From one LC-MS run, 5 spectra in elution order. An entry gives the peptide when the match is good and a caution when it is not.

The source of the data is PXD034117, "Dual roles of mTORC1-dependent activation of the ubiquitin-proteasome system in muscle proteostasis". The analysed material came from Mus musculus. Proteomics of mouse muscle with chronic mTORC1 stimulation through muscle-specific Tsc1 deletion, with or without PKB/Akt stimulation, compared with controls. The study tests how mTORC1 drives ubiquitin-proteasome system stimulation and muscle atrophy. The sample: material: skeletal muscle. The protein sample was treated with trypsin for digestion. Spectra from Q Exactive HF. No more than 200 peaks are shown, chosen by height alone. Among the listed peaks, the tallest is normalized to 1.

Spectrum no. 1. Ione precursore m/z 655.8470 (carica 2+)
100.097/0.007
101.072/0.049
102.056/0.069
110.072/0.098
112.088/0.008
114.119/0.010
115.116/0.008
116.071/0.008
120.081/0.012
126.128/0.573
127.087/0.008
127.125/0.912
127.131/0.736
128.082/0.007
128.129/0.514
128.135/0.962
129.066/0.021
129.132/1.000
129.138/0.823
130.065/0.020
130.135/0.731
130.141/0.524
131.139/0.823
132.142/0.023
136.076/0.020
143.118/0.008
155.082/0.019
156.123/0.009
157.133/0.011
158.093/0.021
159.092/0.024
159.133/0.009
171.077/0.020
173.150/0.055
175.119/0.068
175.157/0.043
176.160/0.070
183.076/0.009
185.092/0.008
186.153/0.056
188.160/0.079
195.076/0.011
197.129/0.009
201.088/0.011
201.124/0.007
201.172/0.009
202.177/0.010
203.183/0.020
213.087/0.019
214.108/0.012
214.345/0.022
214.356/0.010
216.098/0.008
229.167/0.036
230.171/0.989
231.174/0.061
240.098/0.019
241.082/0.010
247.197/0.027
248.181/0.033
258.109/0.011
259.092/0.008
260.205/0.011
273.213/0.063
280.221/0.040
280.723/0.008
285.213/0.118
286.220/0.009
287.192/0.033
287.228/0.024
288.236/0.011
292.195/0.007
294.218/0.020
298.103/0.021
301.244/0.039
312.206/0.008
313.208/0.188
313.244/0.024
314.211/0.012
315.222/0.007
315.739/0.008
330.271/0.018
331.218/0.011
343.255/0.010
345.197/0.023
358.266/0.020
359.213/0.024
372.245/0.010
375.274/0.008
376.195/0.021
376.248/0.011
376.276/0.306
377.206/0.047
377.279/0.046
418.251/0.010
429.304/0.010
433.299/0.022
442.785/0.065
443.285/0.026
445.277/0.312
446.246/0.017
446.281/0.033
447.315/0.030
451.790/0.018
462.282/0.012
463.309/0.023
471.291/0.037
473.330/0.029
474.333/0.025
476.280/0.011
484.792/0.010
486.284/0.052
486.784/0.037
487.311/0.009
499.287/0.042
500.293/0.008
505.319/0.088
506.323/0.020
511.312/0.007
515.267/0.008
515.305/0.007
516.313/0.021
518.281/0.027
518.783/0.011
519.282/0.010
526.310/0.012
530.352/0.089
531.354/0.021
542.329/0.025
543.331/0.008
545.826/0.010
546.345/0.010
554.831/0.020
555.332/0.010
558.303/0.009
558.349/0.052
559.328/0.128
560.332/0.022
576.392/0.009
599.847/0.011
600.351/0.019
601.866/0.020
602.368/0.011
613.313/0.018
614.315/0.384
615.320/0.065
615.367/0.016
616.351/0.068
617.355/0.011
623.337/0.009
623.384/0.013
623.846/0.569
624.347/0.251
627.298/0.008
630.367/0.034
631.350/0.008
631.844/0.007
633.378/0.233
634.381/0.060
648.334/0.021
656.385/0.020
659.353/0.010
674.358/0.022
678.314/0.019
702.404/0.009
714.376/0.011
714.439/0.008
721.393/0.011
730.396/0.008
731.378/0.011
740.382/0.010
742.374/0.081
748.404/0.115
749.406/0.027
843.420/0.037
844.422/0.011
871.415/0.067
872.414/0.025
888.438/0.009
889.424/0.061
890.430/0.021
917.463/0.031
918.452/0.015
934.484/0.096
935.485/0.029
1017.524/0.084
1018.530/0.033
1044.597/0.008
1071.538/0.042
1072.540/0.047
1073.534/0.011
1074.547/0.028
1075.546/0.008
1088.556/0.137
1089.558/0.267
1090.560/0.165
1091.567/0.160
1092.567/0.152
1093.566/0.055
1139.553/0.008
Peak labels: nothing assigned
Rank 1: no reliable match

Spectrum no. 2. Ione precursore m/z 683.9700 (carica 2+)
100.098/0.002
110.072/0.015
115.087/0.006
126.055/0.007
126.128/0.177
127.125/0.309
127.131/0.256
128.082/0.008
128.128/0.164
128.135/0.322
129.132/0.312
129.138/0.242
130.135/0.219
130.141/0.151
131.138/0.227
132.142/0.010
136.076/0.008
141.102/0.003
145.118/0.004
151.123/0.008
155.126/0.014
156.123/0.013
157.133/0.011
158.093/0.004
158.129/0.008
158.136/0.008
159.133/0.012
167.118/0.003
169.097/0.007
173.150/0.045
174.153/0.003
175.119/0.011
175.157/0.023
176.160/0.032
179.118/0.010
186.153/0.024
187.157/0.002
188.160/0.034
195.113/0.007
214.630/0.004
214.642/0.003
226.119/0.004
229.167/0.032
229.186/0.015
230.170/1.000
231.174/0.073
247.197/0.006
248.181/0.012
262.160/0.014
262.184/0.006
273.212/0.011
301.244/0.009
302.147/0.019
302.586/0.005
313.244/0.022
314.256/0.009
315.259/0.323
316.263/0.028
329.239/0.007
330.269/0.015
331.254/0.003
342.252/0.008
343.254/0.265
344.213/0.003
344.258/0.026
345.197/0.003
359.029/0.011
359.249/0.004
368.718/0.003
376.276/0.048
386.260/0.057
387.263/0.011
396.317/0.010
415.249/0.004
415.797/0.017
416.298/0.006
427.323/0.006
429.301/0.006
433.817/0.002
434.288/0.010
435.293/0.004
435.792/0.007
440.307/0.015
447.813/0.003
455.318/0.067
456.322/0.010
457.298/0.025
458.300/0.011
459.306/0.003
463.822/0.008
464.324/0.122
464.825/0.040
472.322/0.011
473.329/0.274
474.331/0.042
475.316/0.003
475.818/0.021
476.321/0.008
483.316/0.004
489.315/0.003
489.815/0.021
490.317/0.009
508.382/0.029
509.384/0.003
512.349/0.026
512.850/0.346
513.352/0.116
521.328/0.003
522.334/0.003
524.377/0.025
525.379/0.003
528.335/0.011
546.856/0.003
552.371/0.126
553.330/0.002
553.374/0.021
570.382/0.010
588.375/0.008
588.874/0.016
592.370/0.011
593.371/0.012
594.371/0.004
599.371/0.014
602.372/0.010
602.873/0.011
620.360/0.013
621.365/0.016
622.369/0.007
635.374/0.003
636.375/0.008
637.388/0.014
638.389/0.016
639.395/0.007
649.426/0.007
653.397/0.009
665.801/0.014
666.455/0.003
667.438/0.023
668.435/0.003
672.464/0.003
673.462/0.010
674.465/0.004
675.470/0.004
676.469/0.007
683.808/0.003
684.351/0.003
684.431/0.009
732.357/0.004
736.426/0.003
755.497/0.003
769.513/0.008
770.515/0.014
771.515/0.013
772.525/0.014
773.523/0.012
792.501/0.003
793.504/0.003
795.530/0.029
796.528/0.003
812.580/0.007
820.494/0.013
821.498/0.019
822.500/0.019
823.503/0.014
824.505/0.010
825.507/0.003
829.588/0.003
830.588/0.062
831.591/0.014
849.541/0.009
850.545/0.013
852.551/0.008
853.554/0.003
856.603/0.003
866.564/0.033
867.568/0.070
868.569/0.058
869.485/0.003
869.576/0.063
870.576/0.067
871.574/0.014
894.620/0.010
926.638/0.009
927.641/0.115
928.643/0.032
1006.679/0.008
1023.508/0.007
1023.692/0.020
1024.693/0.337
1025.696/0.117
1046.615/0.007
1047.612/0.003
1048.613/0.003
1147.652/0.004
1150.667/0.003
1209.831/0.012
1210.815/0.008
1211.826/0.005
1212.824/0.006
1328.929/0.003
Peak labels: nothing assigned
Rank 1: no reliable match

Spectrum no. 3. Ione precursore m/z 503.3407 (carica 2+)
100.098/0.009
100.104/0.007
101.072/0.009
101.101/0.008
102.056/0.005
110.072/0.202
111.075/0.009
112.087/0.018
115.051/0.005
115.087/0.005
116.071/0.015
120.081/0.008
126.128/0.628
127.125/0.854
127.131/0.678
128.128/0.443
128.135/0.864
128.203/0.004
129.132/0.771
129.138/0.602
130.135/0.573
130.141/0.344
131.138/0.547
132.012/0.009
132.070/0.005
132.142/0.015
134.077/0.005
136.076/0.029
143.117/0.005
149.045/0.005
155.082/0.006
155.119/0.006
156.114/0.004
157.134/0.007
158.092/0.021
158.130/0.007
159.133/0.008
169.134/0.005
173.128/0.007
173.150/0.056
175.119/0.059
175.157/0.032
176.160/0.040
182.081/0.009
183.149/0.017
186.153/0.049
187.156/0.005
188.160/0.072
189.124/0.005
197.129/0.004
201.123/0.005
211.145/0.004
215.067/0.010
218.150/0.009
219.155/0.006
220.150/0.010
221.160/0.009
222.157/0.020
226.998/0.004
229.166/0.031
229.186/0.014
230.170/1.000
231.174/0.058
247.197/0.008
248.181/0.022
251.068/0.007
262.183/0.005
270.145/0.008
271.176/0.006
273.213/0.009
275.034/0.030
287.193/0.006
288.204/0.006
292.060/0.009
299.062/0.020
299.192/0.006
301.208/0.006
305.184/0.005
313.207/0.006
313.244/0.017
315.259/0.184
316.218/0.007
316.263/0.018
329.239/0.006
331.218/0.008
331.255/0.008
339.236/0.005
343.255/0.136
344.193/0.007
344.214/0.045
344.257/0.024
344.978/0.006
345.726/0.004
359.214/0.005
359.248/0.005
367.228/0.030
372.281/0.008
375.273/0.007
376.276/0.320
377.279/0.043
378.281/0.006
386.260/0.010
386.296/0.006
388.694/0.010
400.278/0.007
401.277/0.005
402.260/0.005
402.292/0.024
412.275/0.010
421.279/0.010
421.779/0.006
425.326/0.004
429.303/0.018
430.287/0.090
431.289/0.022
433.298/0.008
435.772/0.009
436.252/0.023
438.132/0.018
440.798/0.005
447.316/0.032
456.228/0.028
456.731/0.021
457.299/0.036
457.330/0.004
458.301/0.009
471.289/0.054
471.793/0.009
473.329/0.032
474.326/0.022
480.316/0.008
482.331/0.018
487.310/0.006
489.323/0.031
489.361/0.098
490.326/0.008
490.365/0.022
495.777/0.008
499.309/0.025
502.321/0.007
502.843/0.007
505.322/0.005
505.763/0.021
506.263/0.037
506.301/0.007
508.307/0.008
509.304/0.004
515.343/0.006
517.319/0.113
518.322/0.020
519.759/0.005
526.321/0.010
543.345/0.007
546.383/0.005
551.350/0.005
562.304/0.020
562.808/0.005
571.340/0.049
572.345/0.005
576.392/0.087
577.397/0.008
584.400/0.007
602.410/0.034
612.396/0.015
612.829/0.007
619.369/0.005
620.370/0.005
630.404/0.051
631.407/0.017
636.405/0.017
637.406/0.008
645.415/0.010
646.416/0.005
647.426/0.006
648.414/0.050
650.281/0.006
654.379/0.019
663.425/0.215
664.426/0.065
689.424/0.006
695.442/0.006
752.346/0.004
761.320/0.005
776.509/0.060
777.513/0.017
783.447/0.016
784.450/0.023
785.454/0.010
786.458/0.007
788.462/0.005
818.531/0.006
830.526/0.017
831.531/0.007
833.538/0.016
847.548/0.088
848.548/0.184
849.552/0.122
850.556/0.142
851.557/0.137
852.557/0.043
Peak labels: nothing assigned
Rank 1: unassigned

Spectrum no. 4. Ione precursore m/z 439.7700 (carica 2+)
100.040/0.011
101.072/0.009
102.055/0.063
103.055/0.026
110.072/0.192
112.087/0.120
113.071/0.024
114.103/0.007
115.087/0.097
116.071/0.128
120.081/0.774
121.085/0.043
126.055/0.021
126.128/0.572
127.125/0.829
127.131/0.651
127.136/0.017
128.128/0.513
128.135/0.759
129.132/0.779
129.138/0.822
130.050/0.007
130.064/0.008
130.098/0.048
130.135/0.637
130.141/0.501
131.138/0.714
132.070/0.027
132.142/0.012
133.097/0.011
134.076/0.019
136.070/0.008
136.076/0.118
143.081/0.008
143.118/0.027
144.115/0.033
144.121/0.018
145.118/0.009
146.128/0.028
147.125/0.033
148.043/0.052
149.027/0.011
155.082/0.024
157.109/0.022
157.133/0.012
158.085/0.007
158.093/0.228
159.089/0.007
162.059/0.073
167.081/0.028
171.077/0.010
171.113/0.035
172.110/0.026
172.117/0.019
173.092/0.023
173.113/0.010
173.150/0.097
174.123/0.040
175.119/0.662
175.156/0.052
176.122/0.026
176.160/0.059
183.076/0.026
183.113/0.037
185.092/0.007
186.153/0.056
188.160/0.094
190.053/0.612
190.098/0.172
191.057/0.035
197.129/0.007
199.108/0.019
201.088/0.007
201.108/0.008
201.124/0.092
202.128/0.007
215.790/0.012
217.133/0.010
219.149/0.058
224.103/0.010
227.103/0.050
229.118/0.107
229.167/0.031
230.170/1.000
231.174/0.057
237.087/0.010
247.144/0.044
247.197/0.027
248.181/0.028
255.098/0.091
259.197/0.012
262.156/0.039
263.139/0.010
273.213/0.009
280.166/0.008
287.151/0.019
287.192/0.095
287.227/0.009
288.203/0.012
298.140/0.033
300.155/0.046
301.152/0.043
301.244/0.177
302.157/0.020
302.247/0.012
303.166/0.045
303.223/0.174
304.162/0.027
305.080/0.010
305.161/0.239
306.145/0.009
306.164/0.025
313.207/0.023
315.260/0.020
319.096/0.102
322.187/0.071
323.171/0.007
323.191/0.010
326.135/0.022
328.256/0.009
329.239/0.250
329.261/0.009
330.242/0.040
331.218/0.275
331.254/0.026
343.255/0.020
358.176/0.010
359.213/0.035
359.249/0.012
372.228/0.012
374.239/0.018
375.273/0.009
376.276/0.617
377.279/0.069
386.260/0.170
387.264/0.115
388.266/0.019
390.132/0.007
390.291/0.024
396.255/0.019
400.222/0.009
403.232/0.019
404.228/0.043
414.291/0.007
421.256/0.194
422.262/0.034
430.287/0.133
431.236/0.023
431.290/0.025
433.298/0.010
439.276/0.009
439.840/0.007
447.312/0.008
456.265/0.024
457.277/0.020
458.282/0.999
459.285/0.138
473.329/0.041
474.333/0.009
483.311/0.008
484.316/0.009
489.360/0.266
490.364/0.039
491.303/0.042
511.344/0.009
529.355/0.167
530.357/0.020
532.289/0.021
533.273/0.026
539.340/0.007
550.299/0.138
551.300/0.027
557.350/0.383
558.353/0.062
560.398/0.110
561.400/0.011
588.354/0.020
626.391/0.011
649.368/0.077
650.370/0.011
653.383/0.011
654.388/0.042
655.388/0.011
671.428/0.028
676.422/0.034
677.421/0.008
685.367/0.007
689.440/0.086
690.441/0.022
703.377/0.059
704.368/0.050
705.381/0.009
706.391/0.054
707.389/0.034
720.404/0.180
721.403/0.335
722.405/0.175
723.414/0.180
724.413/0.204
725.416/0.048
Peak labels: nothing assigned
Rank 1: none found

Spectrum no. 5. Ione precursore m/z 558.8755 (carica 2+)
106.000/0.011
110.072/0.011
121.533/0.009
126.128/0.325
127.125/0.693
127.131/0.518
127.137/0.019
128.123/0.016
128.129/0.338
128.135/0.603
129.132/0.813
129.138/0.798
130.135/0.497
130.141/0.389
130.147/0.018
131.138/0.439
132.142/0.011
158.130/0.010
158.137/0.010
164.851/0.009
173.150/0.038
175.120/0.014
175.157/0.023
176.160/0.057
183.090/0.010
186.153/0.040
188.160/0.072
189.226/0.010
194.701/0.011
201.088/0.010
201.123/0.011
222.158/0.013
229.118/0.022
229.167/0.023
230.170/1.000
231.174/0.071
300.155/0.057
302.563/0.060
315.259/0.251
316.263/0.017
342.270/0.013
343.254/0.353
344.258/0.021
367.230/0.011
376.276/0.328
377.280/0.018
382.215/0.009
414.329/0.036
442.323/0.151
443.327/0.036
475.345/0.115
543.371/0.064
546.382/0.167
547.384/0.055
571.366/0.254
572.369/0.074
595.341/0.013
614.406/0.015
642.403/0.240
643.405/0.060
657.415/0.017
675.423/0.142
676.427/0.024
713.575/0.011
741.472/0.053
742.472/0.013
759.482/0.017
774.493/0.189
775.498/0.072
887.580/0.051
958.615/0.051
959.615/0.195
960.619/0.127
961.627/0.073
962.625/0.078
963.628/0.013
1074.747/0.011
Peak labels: nothing assigned
Rank 1: none found